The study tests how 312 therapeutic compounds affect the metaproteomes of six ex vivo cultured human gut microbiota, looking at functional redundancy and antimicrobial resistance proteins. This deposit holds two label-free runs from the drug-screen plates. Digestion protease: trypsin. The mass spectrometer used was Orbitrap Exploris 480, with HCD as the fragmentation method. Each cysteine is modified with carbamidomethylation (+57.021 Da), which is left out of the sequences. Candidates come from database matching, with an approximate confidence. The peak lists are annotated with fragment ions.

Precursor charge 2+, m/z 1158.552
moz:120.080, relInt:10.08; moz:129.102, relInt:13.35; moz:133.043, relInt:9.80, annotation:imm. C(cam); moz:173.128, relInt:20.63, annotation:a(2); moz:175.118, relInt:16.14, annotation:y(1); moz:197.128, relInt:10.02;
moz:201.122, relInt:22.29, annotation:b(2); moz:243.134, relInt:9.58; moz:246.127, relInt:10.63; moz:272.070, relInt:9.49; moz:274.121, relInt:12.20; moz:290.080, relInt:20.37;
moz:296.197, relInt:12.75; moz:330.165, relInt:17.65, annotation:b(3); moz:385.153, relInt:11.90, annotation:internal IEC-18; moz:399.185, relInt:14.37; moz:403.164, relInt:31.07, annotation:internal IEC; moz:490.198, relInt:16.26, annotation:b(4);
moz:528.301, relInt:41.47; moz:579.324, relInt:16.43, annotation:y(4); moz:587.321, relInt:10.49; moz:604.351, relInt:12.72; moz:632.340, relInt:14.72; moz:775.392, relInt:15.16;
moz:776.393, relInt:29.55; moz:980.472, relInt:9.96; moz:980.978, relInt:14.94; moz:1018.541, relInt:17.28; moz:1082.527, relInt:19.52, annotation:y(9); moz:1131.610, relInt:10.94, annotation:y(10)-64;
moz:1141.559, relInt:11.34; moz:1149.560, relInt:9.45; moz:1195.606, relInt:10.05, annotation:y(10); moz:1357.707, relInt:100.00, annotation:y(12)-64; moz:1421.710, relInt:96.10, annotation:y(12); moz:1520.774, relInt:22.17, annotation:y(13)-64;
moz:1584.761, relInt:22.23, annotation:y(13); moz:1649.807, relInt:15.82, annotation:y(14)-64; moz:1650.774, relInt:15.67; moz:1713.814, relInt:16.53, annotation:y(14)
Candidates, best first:
1) SIECIEYPELGM[Oxidation]EAVYQIR | 99%
Modified residues: oxidation on M12 | Chemical formula: C101H158N24O34S2 | Order taken from the database: S1-I2, P8-E9, G11-V15, Y16-I18